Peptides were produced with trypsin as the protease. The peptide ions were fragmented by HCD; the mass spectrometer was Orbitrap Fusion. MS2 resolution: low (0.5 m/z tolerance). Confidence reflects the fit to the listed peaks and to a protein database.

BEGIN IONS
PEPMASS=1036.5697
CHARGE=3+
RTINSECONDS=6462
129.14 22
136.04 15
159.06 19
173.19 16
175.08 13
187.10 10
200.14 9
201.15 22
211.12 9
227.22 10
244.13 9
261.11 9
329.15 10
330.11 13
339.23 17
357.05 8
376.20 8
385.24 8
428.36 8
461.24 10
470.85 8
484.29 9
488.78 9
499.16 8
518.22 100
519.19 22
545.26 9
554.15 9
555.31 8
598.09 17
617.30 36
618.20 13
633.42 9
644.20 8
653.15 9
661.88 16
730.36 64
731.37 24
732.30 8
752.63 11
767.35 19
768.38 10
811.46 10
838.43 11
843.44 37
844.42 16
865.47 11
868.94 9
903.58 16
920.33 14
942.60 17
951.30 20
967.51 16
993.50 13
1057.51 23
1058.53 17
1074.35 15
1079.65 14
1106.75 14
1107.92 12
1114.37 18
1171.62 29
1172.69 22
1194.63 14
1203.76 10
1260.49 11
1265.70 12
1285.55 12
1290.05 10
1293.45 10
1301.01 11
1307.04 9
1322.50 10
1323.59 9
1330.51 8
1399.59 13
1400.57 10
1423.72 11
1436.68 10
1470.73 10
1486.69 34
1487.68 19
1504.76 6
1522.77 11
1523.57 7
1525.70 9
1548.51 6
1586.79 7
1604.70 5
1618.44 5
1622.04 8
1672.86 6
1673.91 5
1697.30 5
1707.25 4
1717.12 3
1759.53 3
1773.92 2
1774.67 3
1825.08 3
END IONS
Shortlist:
1) SIEPLKVALQDAGLSVSDINDVILVGGQTR, 99%
Elemental formula: C135H231N37O46
Calculated mass: 3106.6874 Da
Mass error: -0.0 ppm
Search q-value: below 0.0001
Residues whose order the peaks leave open: S1-I2, P4-V7, L9-Q10, D18-I19, G27-T29
Peak labels: 175.08 (y1) | 461.24 (y4) | 518.22 (y5) | 617.30 (y6) | 730.36 (y7) | 843.44 (y8) | 942.60 (y9) | 1057.51 (y10) | 1171.62 (y11) | 1399.59 (y13) | 1486.69 (y14) | 1672.86 (y16) | 201.15 (b2) | 330.11 (b3) | 767.35 (b7) | 838.43 (b8) | 1079.65 (b10) | 1194.63 (b11) | 1265.70 (b12) | 633.42 (b12^2) | 661.88 (b13^2) | 1522.77 (b15) | 1622.04 (b16) | 811.46 (b16^2) | 1825.08 (y18-H2O) | 1504.76 (b15-H2O) | 903.58 (b18-H2O^2) | 519.19 (y5+i) | 618.20 (y6+i) | 731.37 (y7+i) | 768.38 (b7+i) | 844.42 (y8+i) | 1058.53 (y10+i) | 1172.69 (y11+i) | 1400.57 (y13+i) | 1487.68 (y14+i) | 1673.91 (y16+i)